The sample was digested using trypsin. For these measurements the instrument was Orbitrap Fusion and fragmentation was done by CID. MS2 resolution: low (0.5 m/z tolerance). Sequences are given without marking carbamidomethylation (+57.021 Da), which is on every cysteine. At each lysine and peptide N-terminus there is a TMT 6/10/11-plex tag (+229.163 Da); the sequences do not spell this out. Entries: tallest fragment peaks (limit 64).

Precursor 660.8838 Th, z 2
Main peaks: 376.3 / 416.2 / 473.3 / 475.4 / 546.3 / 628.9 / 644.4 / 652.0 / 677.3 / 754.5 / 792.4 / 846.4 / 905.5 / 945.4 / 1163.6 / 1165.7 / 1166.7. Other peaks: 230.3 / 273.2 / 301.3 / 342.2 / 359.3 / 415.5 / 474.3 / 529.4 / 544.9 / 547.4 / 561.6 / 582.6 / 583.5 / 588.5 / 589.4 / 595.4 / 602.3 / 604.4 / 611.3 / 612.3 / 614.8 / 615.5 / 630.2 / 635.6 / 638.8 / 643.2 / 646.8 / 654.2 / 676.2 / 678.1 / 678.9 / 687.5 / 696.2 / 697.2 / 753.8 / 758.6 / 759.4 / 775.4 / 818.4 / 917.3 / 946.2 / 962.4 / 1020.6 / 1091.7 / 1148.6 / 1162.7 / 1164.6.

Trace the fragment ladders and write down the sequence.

The precursor is at m/z 660.8838, its charge is 2+, and its neutral mass is 1319.753 Da.

Starting from water plus a proton (19.018), the y series reads from the C-terminus:
y1 376.3: +357.3 = K(+229.16)
y2 475.4: +99.1 = V
y3 546.3: +70.9 = A
y4 677.3: +131.0 = M
y5 792.4: +115.1 = D
y6 905.5: +113.1 = L/I
y7 1020.6: +115.1 = D
End of the y ladder to MH+: 300.2 = A with the terminal +229.16

b ladder as read from the N-terminus, with a proton (1.007) as the base:
b1 301.3: +300.3 = A with the terminal +229.16
b2 416.2: +114.9 = D
b3 529.4: +113.2 = L/I
b4 644.4: +115.0 = D
b5 775.4: +131.0 = M
b6 846.4: +71.0 = A
b7 945.4: +99.0 = V
Taking water and the last b ion from MH+ leaves 357.3 = K(+229.16)

ADLDMAVK matches; calculated mass 1319.752 Da. Note that the steps do not separate L from I.

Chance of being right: 99%
Matched peaks: 273.2 [a1+]; 301.3 [b1+]; 359.3 [y1-NH3+]; 376.3 [y1+]; 416.2 [b2+]; 475.4 [y2+]; 529.4 [b3+]; 546.3 [y3+]; 547.4 [y3+ M+1]; 644.4 [b4+]; 652.0 [p-H2O++]; 677.3 [y4+]; 678.1 [y4+ M+1]; 775.4 [b5+]; 792.4 [y5+]; 846.4 [b6+]; 905.5 [y6+]; 945.4 [b7+]; 1020.6 [y7+]